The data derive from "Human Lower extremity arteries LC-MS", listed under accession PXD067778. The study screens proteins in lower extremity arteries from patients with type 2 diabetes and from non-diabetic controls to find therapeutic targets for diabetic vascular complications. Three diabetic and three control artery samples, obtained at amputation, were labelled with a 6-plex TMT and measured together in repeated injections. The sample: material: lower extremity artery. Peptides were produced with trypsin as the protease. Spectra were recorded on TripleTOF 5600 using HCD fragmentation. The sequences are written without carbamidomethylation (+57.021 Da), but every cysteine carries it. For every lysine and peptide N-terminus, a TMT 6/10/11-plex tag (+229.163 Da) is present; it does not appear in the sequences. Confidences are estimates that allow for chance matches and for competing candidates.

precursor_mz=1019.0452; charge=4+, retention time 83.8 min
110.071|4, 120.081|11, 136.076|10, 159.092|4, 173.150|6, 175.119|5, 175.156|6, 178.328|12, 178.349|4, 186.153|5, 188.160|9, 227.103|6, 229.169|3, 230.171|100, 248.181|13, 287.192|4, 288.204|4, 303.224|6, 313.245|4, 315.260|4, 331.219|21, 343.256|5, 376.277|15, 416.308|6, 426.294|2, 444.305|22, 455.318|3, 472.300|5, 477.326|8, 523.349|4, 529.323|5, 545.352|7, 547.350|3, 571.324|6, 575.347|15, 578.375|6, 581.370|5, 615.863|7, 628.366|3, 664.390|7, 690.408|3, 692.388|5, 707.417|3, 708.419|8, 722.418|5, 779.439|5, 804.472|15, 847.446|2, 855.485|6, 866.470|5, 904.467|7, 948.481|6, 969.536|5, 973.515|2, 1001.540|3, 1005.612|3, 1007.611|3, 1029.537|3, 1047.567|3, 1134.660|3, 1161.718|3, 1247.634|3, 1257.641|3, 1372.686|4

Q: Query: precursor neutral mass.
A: 4072.152 Da, calculated as (m/z − 1.00728) × 4.

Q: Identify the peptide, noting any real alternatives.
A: TLMFGSYLDDEKNWGLSFYADKPETTK - confident

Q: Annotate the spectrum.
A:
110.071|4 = none, 120.081|11 = imm. F, 136.076|10 = imm. Y, 159.092|4 = imm. W, 173.150|6 = none, 175.119|5 = none, 175.156|6 = none, 178.328|12 = none, 178.349|4 = none, 186.153|5 = none, 188.160|9 = none, 227.103|6 = none, 229.169|3 = none, 230.171|100 = whole tag, 248.181|13 = none, 287.192|4 = none, 288.204|4 = none, 303.224|6 = a1, 313.245|4 = none, 315.260|4 = none, 331.219|21 = b1, 343.256|5 = none, 376.277|15 = y1, 416.308|6 = a2, 426.294|2 = b2-H2O, 444.305|22 = b2, 455.318|3 = none, 472.300|5 = none, 477.326|8 = y2, 523.349|4 = none, 529.323|5 = none, 545.352|7 = none, 547.350|3 = a3, 571.324|6 = none, 575.347|15 = b3, 578.375|6 = y3, 581.370|5 = y6 2+, 615.863|7 = none, 628.366|3 = none, 664.390|7 = none, 690.408|3 = none, 692.388|5 = none, 707.417|3 = y4, 708.419|8 = none, 722.418|5 = b4, 779.439|5 = b5, 804.472|15 = y5, 847.446|2 = none, 855.485|6 = none, 866.470|5 = b6, 904.467|7 = none, 948.481|6 = none, 969.536|5 = none, 973.515|2 = none, 1001.540|3 = a7, 1005.612|3 = none, 1007.611|3 = none, 1029.537|3 = b7, 1047.567|3 = none, 1134.660|3 = none, 1161.718|3 = y6, 1247.634|3 = none, 1257.641|3 = b9, 1372.686|4 = b10

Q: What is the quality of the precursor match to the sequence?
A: Calculation gives m/z 1019.0402, hence an error of +5.0 ppm.